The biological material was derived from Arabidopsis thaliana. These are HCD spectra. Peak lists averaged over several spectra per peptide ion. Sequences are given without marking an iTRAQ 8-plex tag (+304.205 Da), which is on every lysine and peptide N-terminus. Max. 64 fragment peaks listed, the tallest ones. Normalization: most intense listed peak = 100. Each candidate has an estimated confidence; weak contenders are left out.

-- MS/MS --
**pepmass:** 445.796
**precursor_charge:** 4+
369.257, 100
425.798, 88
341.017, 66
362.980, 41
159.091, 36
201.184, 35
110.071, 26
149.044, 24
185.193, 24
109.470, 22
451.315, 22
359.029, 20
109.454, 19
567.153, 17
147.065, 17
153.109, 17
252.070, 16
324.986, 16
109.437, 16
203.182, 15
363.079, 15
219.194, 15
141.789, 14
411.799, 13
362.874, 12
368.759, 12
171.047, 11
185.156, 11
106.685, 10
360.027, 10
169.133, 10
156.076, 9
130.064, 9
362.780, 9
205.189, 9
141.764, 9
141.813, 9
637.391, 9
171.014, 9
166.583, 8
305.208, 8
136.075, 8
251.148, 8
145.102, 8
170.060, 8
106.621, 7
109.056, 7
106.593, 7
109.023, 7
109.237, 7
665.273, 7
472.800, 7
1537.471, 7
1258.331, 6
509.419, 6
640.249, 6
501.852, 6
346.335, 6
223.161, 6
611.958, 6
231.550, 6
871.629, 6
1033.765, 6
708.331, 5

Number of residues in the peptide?
7 amino acid residues.

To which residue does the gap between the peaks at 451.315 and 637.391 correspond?
The gap is 186.076, which matches tryptophan (W), residue mass 186.079.

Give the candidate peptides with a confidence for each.
KLPPVWK
Probability: 99%
Not ruled out: none close

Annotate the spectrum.
159.091 imm(W), 305.208 intact tag, 369.257 b1++, 425.798 b2++, 451.315 y1, 637.391 y2

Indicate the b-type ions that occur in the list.
b1 and b2.

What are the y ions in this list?
y1 and y2.

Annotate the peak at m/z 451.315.
m/z 451.315 is labelled y1, which refers to the last residue (K), charge 1+.